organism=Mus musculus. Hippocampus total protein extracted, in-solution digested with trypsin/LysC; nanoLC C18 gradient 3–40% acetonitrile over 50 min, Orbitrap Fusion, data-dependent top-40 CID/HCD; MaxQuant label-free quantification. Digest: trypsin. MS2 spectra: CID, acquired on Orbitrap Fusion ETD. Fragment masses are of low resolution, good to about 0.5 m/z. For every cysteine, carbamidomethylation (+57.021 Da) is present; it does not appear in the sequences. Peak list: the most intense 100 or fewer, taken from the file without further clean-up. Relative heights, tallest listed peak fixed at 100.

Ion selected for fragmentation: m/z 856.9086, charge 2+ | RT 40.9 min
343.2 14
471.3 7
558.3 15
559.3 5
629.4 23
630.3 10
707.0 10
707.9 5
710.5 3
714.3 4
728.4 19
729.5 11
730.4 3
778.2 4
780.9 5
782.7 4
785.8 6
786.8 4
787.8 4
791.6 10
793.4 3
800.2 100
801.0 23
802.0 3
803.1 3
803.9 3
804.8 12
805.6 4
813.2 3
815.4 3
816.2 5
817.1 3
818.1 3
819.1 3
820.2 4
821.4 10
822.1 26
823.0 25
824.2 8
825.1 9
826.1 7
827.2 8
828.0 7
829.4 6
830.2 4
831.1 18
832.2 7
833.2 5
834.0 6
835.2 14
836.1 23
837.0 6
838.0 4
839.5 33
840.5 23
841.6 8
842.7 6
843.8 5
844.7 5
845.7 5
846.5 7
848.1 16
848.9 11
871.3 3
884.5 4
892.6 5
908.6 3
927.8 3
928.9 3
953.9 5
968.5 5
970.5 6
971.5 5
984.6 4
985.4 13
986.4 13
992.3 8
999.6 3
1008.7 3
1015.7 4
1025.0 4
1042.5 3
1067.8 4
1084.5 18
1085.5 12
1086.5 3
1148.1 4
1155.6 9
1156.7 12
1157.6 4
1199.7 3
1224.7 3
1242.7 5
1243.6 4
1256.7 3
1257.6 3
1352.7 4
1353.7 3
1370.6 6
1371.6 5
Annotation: y3 = 343.2 | y4 = 471.3 | y5 = 558.3 | y5 M+1 = 559.3 | y6 = 629.4 | y6 M+1 = 630.3 | y14^2 = 707.0 | b6 = 714.3 | y7 = 728.4 | y7 M+1 = 729.5 | y15^2 = 800.2 | b7 = 829.4 | parent-H2O^2 = 848.1 | y9 = 884.5 | b9-NH3 = 968.5 | b9 = 985.4 | y10 = 999.6 | b10 = 1084.5 | b10 M+1 = 1085.5 | b11 = 1155.6 | b12 = 1242.7 | b12 M+1 = 1243.6 | b13-H2O = 1352.7 | b13 = 1370.6 | b13 M+1 = 1371.6
Top hit: [Carbamyl]-AWGNNQDGVVASQPAR - 85%
PTMs: carbamylation on the N-terminus
Molecular formula: C71H109N25O25
Monoisotopic mass: 1711.8026 Da
Intensity explained: 39%
Cleavages seen: 9 of 15
From protein: Synaptosomal-associated protein 25 (Snap25, P60879)
Protein positions: 104-119
Organism: Mus musculus
Neutral mass: 1711.803 Da
Order not fixed by the main ion series: G3-Q6, G8-V9, P14-R16